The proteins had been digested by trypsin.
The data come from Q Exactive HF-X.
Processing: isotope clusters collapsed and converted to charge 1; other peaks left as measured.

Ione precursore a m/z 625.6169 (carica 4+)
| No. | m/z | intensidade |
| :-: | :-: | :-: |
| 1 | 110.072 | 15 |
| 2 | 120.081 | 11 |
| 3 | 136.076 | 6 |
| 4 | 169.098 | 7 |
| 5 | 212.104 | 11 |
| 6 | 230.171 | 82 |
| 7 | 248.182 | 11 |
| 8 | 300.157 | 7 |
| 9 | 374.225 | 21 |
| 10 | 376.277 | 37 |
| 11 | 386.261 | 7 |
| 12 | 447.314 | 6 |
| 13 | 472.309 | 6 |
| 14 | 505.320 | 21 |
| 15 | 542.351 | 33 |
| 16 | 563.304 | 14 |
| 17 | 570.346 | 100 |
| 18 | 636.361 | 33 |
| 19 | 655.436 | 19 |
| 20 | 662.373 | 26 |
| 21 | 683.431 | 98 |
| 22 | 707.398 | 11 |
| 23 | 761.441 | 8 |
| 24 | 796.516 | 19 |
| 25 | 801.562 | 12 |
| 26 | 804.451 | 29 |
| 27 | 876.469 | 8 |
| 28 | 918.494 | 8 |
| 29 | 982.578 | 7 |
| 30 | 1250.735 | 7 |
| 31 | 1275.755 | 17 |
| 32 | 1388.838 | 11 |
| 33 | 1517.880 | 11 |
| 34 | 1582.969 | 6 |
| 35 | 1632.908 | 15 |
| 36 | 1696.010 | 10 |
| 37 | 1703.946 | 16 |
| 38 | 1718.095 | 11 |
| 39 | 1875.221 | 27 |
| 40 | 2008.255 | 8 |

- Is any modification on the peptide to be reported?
  Yes, the peptide bears a TMT 6/10/11-plex tag on the N-terminus, a TMT 6/10/11-plex tag on K11 and a TMT 6/10/11-plex tag on K17.

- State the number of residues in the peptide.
  It has 17 residues.

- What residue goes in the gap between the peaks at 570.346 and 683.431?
  For a gap of 113.085, the match is leucine or isoleucine (L/I), with residue mass 113.084.

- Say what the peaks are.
  169.098,int PA
212.104,int NP
230.171,cleaved tag
300.157,int LAD
374.225,b2
376.277,y1
472.309,int K[+229.1629]N
505.320,y2
542.351,a4
570.346,b4
636.361,y3
655.436,a5
683.431,b5
707.398,y4
796.516,b6
804.451,y5
918.494,y6
982.578,b8
1275.755,y7
1388.838,y8
1517.880,y9
1632.908,y10
1696.010,b12
1703.946,y11

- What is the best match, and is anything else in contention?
  [+229.1629]-SGPVILADEIK[+229.1629]NPAMEK[+229.1629] - confident

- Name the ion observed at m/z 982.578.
  The annotation at m/z 982.578 is b8, which stands for the first 8 residues (SGPVILAD), charge 1+.

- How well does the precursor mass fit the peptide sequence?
  Since the calculated m/z is 625.6169, the error works out to -0.1 ppm.

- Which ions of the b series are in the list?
  b2, b4, b5, b6, b8 and b12.

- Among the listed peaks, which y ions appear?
  y1, y2, y3, y4, y5, y6, y7, y8, y9, y10 and y11.